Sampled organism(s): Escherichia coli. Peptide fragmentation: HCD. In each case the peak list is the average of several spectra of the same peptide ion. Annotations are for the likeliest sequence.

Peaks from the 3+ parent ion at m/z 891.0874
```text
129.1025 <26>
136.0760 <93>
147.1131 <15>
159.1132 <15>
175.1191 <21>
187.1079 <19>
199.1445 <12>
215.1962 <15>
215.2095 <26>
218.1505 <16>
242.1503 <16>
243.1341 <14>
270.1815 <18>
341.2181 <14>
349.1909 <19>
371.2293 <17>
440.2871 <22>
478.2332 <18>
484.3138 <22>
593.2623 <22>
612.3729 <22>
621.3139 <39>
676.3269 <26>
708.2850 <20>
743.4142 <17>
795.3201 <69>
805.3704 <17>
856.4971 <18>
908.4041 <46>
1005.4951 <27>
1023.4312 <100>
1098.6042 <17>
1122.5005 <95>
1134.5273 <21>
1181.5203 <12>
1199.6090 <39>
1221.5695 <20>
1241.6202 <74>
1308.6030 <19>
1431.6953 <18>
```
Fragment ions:
147.1131: y1 +K
218.1505: y2 +A
349.1909: y3 +M
478.2332: y4 +E
593.2623: y5 +D
708.2850: y6 +D
795.3201: y7 +S
908.4041: y8 +L
1023.4312: y9 +D
1122.5005: y10 +V
1221.5695: y11 +V
1308.6030: y12 +S
805.3704: y22^3+
371.2293: b3 +KEI
484.3138: b4 +L
612.3729: b5 +Q
743.4142: b6 +M
856.4971: b7 +L
129.1025: y1-H2O
159.1132: internal-SV-CO
187.1079: internal-SV
199.1445: internal-VV
242.1503: internal-LQ
243.1341: internal-EI
136.0760: Imm-Y
Matches:
1. KEILQMLN[Deamidated]DGGYSVVDLSDDEMAK, confident, 99%
Chemical formula: C113H183N27O43S2 | Calculated monoisotopic mass: 2670.2405 Da | Source protein: L-threonine dehydratase biosynthetic IlvA (ilvA, P04968) | Location: 393-416 | Organism: Escherichia coli | Order taken from the database: K1-E2, N8-Y12